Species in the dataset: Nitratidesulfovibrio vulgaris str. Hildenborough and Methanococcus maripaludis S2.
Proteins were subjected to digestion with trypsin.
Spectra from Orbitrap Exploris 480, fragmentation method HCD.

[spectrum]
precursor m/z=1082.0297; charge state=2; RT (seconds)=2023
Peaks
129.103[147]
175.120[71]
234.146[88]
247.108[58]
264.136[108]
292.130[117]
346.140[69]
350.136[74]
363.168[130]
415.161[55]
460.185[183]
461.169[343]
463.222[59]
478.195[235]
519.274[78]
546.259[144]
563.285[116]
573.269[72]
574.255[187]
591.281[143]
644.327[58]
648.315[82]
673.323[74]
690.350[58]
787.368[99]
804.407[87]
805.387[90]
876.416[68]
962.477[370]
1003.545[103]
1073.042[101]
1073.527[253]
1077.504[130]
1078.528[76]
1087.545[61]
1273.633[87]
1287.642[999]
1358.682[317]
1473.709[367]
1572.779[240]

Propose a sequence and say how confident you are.
QYADIVDAPIDGTGVEAAMAR
Estimated probability: 99%
Alternative assignments: none found

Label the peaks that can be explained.
1287.642,y13
962.477,y10
1473.709,y15
461.169,b4-NH3
1358.682,y14
1572.779,y16
478.195,b4
574.255,b5-NH3
460.185,b4-H2O
591.281,b5
1077.504,y11
363.168,b3
292.130,b2
563.285,a5
264.136,a2
787.368,b7-H2O
804.407,y8
648.315,y6
519.274,y5
350.136,int(YAD)
673.323,b6-NH3
573.269,b5-H2O
175.120,y1
346.140,b3-NH3
876.416,b8
463.222,int(YADI)
644.327,y13++
690.350,b6

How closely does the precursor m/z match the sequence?
The theoretical m/z is 1082.0230, which gives an error of +6.2 ppm.